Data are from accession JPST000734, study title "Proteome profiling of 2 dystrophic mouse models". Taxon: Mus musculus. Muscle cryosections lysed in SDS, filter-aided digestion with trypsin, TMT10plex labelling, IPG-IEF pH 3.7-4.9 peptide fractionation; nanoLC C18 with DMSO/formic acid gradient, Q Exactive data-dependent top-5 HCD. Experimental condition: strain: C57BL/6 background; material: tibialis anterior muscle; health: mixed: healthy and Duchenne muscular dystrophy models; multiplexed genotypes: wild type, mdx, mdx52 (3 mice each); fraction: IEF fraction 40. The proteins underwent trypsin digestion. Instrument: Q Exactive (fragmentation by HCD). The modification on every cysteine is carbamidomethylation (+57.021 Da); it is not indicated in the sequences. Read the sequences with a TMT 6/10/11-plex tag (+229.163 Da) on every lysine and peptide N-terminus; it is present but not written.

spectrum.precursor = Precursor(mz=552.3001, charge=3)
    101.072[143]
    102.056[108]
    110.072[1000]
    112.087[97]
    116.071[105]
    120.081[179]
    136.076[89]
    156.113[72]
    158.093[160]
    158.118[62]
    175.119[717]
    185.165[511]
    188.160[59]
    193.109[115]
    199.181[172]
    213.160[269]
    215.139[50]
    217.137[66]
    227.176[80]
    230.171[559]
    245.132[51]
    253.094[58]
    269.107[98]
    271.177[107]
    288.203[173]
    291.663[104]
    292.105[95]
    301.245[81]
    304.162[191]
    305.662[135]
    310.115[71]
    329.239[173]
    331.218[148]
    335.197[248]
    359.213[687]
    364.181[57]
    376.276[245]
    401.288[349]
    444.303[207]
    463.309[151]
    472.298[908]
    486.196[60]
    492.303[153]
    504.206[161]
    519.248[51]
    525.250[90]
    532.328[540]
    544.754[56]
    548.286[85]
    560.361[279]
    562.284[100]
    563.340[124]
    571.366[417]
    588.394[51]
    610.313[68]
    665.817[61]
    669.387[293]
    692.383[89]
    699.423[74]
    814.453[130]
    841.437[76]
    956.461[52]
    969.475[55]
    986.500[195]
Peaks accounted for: 110.07 is immonium H, 472.30 is b2, 175.12 is y1, 359.21 is b1, 230.17 is whole tag, 532.33 is y4, 185.17 is IV-CO internal, 571.37 is b3, 401.29 is y3, 669.39 is y5, 213.16 is IV internal, 335.20 is y5 2+, 444.30 is a2, 986.50 is b7, 288.20 is y2, 199.18 is II-CO internal, 158.09 is y1-NH3, 331.22 is a1, 101.07 is immonium Q, 814.45 is b5, 102.06 is immonium E, 271.18 is y2-NH3, 562.28 is b8 2+, 269.11 is HM internal, 112.09 is immonium R-NH3, 227.18 is II internal, 841.44 is y7, 699.42 is b4, 310.12 is GDH internal, 217.14 is MI-CO internal, 253.09 is DH internal, 969.48 is b7-NH3, 956.46 is y8, 245.13 is MI internal
Sequence: EIVQDGDHMIIR [0.99]
Mods: only the fixed ones; Precursor mass error: +4.4 ppm; From protein: Retinol-binding protein 1 (Rbp1, Q00915); Residues: 42-53; Order not fixed by the main ion series: G6-D7